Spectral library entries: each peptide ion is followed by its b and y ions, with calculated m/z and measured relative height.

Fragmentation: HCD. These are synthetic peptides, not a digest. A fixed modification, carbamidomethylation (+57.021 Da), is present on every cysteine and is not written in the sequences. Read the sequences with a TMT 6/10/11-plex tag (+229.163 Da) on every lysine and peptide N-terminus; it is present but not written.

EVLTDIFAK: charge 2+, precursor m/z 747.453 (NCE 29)
	(787.440, 100) (b5)
	(707.465, 83) (y4)
	(359.213, 51) (b1)
	(458.281, 47) (b2)
	(571.365, 42) (b3)
	(594.381, 40) (y3)
	(923.540, 39) (y6)
	(376.276, 35) (y1)
	(1036.624, 35) (y7)
	(900.524, 30) (b6)
	(1135.692, 30) (y8)
	(447.313, 29) (y2)
	(822.492, 24) (y5)
	(672.413, 22) (b4)
	(1047.592, 21) (b7)
	(1118.630, 17) (b8)

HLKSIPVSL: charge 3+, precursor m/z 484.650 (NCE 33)
	(519.347, 100) (b5(2+))
	(219.134, 43) (y2)
	(462.805, 39) (b4(2+))
	(132.102, 27) (y1)
	(617.408, 25) (b7(2+))
	(567.874, 13) (b6(2+))
	(110.071, 12) (H immonium)
	(415.255, 8) (y4)
	(367.229, 6) (b1)
	(660.924, 6) (b8(2+))

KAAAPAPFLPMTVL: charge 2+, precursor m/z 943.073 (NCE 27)
	(663.421, 100) (b9(2+))
	(560.311, 41) (y5)
	(1325.835, 33) (b9)
	(606.879, 24) (b8(2+))
	(827.991, 24) (b12(2+))
	(777.468, 19) (b11(2+))
	(968.629, 14) (b6)
	(800.539, 12) (b4)
	(877.526, 10) (b13(2+))
	(1212.750, 6) (b8)
	(673.395, 5) (y6)
	(917.516, 5) (y8)
	(711.947, 4) (b10(2+))
	(332.218, 2) (y3)
	(533.345, 2) (b7(2+))
	(587.428, 2) (b1)
	(729.502, 2) (b3)
	(1085.606, 2) (y10)
	(658.465, 1) (b2)